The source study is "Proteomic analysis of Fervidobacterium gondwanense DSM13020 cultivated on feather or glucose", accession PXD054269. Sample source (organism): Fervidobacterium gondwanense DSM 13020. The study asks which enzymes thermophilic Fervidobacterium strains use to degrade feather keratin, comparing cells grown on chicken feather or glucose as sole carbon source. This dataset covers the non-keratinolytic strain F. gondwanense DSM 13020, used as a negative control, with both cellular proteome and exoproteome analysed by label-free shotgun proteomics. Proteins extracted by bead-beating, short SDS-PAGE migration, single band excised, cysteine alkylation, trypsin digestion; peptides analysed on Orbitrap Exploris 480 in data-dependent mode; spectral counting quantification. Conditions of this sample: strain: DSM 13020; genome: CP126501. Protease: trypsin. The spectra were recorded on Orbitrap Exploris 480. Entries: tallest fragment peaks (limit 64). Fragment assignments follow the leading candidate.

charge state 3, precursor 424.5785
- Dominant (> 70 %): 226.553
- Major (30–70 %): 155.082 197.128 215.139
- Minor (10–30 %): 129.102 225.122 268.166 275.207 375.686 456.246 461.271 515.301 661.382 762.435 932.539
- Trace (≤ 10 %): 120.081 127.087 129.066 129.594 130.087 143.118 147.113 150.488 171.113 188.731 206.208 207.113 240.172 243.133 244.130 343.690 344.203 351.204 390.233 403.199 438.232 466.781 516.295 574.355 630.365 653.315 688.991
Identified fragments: y1 +K 147.113 | y2 +K 275.207 | y3 +D 390.233 | y4 +A 461.271 | y5 +I 574.355 | y6 +S 661.382 | y7 +T 762.435 | y9 +GI 932.539 | y10++ +P 515.301 | b2 +EL 243.133 | y1-H2O 129.102 | y1-NH3 130.087 | y2-NH3++ 129.594 | b2-H2O 225.122 | a2 215.139 | internal LPG 268.166 | internal PGITS 456.246
Top candidate: ELPGITSIADKK, 0.99
Monoisotopic mass: 1270.7133 Da
Explained intensity: 44%
Bonds covered: 9 of 11
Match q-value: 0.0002
Source protein: Phosphoglycerate kinase (pgk, A0A1M7T5Y9)
Location: 387-398
Protein's organism: Fervidobacterium gondwanense
Observed mass: 1270.714 Da